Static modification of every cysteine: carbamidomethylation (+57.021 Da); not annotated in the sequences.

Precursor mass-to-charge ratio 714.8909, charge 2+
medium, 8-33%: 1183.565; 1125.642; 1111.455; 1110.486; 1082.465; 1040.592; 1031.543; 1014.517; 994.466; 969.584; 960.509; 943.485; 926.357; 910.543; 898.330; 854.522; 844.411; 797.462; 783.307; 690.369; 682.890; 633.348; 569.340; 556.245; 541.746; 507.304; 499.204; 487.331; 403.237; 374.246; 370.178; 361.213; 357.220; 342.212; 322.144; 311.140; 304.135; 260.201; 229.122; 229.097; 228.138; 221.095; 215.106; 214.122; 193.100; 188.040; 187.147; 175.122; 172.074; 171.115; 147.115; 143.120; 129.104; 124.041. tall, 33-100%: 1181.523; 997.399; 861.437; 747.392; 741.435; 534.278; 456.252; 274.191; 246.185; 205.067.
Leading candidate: GM[Oxidation]VNTISHLVDVK
Match probability: 90%
Precursor mass error: +16.1 ppm; Bonds covered: 7 of 12; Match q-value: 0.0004; Protein: Large ribosomal subunit protein uL30 (rpmD, A0A2R7ZU34); Position in protein: 45-57; Taxon: Carnobacterium divergens
Fragment matches:
147.115,y1
246.185,y2
361.213,y3
797.462,y7
910.543,y8
1125.642,y10
205.067,b2
304.135,b3
129.104,y1-H2O
682.890,prec-CH4SO++
Likely interfering peptide: VDSENHEDAIAVNGGVMEVR, 3+, precursor 714.35. Ions: y1 175.122, b2 215.106, y2 274.191, y3 403.237, y4 534.278, y5 633.348, y6 690.369, y7 747.392, y8 861.437, b8 926.357, y9 960.509, b9 997.399, y10 1031.543, b10 1110.486, b11 1181.523

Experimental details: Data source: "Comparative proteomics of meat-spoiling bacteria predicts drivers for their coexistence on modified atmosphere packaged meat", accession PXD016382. Recorded for this sample: material: bacterial cells; medium: meat simulation medium; time: exponential growth phase. Proteolysis was carried out with trypsin. The mass spectrometer used was Q Exactive HF-X, with HCD as the fragmentation method.